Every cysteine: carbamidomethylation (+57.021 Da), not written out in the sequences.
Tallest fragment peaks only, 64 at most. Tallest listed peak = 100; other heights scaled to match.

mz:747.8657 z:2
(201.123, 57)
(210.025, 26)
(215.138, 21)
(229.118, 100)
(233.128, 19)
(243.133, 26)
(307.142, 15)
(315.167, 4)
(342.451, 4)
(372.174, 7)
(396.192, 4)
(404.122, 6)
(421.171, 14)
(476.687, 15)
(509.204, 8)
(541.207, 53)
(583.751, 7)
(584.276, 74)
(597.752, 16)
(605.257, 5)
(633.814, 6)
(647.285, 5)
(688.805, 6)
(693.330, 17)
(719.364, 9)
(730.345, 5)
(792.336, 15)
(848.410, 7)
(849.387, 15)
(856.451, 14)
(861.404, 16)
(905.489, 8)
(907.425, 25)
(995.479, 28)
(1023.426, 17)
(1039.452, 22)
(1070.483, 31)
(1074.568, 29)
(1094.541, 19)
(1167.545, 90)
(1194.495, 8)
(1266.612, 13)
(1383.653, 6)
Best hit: VEVPYVDRTECK
Match probability: 0.99
Modified residues: only the fixed ones | Mass error: -1.1 ppm | Intensity explained: 48% | Organism: Salmo salar | Precursor neutral mass: 1493.717 Da | Residues whose order the peaks leave open: V1-E2, V6-D7, R8-E10, C11-K12
Fragment matches:
- y2, 307.14
- y5, 693.33
- y7, 907.43
- y8, 1070.48
- y9, 1167.55
- y9++, 584.28
- y10, 1266.61
- y10++, 633.81
- b2, 229.12
- a2, 201.12

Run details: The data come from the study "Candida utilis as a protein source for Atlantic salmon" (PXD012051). Organism of origin: Salmo salar. Sample conditions: material: blood plasma. The digest was prepared with trypsin. Acquisition was done on Q Exactive.